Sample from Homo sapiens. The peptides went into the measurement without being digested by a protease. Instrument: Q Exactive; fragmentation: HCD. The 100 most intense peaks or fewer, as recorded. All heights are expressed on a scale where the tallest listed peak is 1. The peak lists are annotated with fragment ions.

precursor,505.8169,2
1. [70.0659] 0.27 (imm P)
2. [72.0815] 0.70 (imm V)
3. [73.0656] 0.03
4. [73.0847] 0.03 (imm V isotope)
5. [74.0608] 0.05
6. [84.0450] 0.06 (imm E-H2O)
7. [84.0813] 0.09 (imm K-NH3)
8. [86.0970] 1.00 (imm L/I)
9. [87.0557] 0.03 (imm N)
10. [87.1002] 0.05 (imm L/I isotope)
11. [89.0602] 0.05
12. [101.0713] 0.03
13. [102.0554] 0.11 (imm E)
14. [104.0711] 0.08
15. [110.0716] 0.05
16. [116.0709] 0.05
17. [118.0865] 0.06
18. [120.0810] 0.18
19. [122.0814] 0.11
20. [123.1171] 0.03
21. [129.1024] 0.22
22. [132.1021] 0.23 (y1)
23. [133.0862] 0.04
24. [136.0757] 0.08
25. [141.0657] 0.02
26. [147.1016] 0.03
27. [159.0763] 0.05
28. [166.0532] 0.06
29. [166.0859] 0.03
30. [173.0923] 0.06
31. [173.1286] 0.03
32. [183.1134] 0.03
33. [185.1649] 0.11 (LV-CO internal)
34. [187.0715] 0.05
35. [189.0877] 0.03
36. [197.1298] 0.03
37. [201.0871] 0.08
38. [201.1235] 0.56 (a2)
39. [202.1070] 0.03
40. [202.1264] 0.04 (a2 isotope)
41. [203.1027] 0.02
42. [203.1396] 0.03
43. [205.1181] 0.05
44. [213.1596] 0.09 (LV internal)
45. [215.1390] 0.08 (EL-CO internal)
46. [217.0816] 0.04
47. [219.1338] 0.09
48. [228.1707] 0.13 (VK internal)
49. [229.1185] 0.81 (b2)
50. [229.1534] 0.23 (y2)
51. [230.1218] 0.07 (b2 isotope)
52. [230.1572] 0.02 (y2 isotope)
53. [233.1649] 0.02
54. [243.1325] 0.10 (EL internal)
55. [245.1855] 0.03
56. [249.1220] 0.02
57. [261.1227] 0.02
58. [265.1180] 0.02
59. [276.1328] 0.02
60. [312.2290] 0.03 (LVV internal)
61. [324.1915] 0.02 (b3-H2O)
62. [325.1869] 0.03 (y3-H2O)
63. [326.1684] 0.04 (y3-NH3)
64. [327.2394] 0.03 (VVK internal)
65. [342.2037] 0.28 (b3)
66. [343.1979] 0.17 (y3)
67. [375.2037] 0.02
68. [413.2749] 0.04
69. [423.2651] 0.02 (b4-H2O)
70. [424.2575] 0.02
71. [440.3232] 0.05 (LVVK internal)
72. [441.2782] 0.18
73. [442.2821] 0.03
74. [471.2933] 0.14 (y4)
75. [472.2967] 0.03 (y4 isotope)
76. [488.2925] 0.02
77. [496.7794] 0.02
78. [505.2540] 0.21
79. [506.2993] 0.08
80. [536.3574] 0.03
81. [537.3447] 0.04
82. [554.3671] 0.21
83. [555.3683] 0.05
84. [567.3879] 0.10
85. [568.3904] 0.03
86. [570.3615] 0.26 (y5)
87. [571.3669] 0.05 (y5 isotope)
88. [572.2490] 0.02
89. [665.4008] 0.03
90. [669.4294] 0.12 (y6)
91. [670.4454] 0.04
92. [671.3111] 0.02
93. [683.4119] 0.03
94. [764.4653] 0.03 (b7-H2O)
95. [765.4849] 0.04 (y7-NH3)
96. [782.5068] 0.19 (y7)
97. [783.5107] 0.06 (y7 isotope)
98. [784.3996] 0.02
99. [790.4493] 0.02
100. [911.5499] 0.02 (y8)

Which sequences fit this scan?
VELVVKNPL
Assignment confidence: 0.99

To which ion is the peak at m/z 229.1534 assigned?
m/z 229.1534 is y2: the last 2 residues (PL), charge 1+.

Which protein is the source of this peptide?
Trafficking protein particle complex subunit 1 (TRAPPC1, Q9Y5R8), residues 106 to 114.